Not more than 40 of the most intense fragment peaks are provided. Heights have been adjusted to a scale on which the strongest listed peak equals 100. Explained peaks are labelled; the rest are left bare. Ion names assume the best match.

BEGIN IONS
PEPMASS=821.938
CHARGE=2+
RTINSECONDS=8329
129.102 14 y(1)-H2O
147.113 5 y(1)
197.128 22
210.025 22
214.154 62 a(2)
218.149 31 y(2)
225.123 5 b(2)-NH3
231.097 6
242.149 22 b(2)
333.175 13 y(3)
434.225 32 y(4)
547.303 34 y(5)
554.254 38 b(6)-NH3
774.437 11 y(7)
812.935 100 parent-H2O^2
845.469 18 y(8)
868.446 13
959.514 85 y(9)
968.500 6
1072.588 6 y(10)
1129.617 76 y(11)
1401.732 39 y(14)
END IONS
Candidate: QLGSQGINANILTDAK - near certain
Monoisotopic mass: 1641.8686 Da | Share of listed intensity explained: 90% | Cleavages seen: 11 of 15 | Source protein: Flagellar hook-associated protein 2 (fliD, Q88ES7) | Precursor neutral mass: 1641.861 Da

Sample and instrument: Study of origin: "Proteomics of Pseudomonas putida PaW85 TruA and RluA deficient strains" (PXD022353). The sample was prepared from Pseudomonas putida KT2440. Sample details: strain: PaW85 (KT2440 isogenic); material: whole cells; genotype: rluA deletion; medium: M9 glucose + casamino acids; time: mid-log phase. Protease used: trypsin. The spectra were recorded on LTQ Orbitrap XL.